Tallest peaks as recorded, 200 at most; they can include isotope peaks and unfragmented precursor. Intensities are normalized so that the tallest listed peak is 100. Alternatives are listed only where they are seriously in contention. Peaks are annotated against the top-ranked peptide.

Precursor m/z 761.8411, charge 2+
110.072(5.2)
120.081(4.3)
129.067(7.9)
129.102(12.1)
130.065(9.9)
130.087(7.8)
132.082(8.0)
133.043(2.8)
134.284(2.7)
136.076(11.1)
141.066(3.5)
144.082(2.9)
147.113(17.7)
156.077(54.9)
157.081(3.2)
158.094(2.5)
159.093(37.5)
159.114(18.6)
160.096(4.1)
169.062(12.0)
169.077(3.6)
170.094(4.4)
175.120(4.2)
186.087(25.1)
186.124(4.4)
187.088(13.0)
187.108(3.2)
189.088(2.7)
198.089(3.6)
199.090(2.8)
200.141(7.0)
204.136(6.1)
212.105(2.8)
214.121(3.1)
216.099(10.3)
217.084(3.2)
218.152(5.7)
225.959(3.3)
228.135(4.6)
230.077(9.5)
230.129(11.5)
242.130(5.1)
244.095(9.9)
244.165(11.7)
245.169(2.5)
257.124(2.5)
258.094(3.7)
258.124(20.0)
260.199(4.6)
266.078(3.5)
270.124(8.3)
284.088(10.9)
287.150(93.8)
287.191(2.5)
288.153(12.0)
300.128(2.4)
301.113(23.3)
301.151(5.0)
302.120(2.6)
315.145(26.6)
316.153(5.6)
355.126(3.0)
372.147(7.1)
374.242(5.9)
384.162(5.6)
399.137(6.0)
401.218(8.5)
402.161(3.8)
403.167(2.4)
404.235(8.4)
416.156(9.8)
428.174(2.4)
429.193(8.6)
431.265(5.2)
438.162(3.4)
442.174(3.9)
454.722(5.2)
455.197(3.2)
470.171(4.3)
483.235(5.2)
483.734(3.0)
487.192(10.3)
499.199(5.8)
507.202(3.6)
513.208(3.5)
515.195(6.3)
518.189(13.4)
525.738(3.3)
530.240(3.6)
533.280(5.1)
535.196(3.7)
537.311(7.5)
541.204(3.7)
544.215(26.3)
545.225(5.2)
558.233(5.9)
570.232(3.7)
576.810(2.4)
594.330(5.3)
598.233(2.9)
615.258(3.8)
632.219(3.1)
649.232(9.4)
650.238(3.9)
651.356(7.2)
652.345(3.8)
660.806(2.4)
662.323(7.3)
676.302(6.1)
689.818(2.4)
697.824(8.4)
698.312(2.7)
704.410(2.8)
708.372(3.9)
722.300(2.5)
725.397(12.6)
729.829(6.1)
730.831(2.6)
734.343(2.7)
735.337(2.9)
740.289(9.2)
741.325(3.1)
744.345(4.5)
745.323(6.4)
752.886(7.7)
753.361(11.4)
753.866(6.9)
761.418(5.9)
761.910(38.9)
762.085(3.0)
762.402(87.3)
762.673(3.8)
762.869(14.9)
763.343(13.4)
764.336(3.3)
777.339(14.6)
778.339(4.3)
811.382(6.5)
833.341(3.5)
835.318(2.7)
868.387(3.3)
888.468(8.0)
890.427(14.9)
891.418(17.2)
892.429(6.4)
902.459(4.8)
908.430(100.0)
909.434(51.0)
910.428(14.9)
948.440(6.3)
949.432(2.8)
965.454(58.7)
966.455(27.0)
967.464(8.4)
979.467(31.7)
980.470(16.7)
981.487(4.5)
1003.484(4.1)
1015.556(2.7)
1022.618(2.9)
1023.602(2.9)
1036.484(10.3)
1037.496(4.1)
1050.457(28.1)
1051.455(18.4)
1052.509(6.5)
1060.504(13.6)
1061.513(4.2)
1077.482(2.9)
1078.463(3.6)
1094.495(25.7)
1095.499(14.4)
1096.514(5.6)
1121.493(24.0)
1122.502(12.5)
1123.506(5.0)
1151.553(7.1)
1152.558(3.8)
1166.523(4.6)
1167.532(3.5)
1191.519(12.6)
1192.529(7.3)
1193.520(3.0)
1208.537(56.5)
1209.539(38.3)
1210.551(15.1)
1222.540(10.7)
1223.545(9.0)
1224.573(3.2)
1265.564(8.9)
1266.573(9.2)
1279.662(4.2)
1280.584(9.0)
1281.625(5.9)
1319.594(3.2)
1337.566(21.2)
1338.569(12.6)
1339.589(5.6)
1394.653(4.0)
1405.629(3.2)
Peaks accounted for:
* 147.113 = y1 +K
* 260.199 = y2 +L
* 374.242 = y3 +N
* 537.311 = y4 +Y
* 651.356 = y5 +N
* 811.382 = y6 +C[Carbamidomethyl]
* 908.430 = y7 +P
* 454.722 = y7^2
* 979.467 = y8 +A
* 1094.495 = y9 +D
* 1208.537 = y10 +N
* 697.824 = y11^2 +W
* 129.067 = b1 +[Carbamidomethyl]-A
* 315.145 = b2 +W
* 429.193 = b3 +N
* 544.215 = b4 +D
* 615.258 = b5 +A
* 129.102 = y1-H2O
* 130.087 = y1-NH3
* 891.418 = y7-NH3
* 1077.482 = y9-NH3
* 1191.519 = y10-NH3
* 598.233 = b5-NH3
* 287.150 = a2
* 416.156 = internal WND
* 133.043 = Imm-C(cam)
* 136.076 = Imm-Y
* 159.093 = Imm-W
* 160.096 = Imm-W M+1
* 288.153 = a2 M+1
* 892.429 = y7-NH3 M+1
* 909.434 = y7 M+1
* 980.470 = y8 M+1
* 1095.499 = y9 M+1
* 1192.529 = y10-NH3 M+1
* 1209.539 = y10 M+1
* 1210.551 = y10 M+2
Peptide call: [Carbamidomethyl]-AWNDAPC[Carbamidomethyl]NYNLK (prob. 80%)
Observed mass: 1521.668 Da

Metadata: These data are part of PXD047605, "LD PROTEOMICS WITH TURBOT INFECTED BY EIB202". The sample was sourced from Scophthalmus maximus. Experimental condition: material: liver lipid droplets; time: 48 hours post-injection; treatment: PBS injection (control). Cleavage enzyme: trypsin. The mass spectrometer used was Q Exactive HF, with HCD as the fragmentation method.